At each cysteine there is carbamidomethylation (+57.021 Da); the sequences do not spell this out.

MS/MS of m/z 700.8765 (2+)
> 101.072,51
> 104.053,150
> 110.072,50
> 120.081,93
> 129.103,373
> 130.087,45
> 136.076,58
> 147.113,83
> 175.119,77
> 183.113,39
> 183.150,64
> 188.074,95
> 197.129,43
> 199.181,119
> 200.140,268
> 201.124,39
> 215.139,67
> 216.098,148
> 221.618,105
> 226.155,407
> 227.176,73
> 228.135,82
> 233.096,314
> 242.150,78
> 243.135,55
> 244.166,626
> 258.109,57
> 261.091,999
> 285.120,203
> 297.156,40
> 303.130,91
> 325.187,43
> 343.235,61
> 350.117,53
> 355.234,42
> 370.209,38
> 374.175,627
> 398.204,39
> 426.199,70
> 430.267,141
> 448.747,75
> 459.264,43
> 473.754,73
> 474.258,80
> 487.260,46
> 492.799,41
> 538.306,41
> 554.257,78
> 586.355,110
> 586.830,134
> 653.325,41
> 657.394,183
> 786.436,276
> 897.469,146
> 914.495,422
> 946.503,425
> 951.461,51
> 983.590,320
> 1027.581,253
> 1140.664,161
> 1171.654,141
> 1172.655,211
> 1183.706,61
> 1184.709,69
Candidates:
- MELLQEAGVSVPK | 99%
Modifications: none; Explained intensity: 65%; Source protein: Succinate--CoA ligase [ADP-forming] subunit beta, mitochondrial (SUCLA2, Q9P2R7); Position in protein: 61-73; Species: Homo sapiens; Order not shown by the fragments: M1-E2, G8-V9
Peak assignments:
> 101.072,51 Imm-Q
> 104.053,150 Imm-M
> 110.072,50 n/a
> 120.081,93 n/a
> 129.103,373 y1-H2O
> 130.087,45 y1-NH3
> 136.076,58 n/a
> 147.113,83 y1
> 175.119,77 n/a
> 183.113,39 n/a
> 183.150,64 n/a
> 188.074,95 n/a
> 197.129,43 int VP
> 199.181,119 int LL-CO
> 200.140,268 n/a
> 201.124,39 n/a
> 215.139,67 int EL-CO
> 216.098,148 n/a
> 221.618,105 n/a
> 226.155,407 y2-H2O
> 227.176,73 int LL
> 228.135,82 int AGV
> 233.096,314 a2
> 242.150,78 int LQ
> 243.135,55 int EL
> 244.166,626 y2
> 258.109,57 int QE
> 261.091,999 b2
> 285.120,203 n/a
> 297.156,40 n/a
> 303.130,91 n/a
> 325.187,43 n/a
> 343.235,61 y3
> 350.117,53 n/a
> 355.234,42 int LLQ
> 370.209,38 n/a
> 374.175,627 b3
> 398.204,39 n/a
> 426.199,70 n/a
> 430.267,141 y4
> 448.747,75 y9-H2O++
> 459.264,43 a4
> 473.754,73 n/a
> 474.258,80 n/a
> 487.260,46 b4
> 492.799,41 n/a
> 538.306,41 n/a
> 554.257,78 n/a
> 586.355,110 y6
> 586.830,134 n/a
> 653.325,41 n/a
> 657.394,183 y7
> 786.436,276 y8
> 897.469,146 y9-NH3
> 914.495,422 y9
> 946.503,425 n/a
> 951.461,51 n/a
> 983.590,320 n/a
> 1027.581,253 y10
> 1140.664,161 y11
> 1171.654,141 n/a
> 1172.655,211 n/a
> 1183.706,61 n/a
> 1184.709,69 n/a

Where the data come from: The biological material was derived from Homo sapiens. The sample: material: kidney tissue; method: LC-MS/MS, Q Exactive HF. The data were collected using HCD fragmentation.